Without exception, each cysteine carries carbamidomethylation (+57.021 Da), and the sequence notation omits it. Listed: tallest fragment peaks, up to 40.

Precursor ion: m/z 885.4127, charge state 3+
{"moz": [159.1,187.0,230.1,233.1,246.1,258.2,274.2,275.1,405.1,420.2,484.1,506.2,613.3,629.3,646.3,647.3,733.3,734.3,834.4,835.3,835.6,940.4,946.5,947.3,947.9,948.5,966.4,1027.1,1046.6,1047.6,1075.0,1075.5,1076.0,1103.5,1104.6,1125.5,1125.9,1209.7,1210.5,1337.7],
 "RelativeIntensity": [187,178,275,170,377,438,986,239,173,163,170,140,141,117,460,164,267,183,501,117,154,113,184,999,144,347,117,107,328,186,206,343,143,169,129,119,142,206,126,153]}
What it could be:
* SWMTPCPEEKAQYVLTSPEASSR (confidence 99%)
Molecular formula: C114H176N30O39S2
Calculated mass: 2653.2152 Da
Precursor mass error: +0.4 ppm
Backbone bonds with an ion: 12 of 22
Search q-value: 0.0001
Protein: Phosphatidylinositol-glycan-specific phospholipase D (Gpld1, O70362)
Residues: 774-796
Organism: Mus musculus
Residues whose order the peaks leave open: S1-W2, P5-C6, P7-A11, P18-E19, A20-R23
Labelled peaks:
420.2 y4
646.3 y6
733.3 y7
834.4 y8
947.3 y9
1046.6 y10
1209.7 y11
1337.7 y12
946.5 y17^2
1075.5 y19^2
1125.9 y20^2
274.2 b2
405.1 b3
506.2 b4
629.3 y6-NH3
246.1 a2
159.1 Imm-W
647.3 y6 M+1
835.3 y8 M+1
1047.6 y10 M+1
1210.5 y11 M+1

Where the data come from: The origin of the sample is Mus musculus. Peptides were produced with trypsin as the protease. Low-resolution MS/MS; allow 0.5 m/z on fragment masses.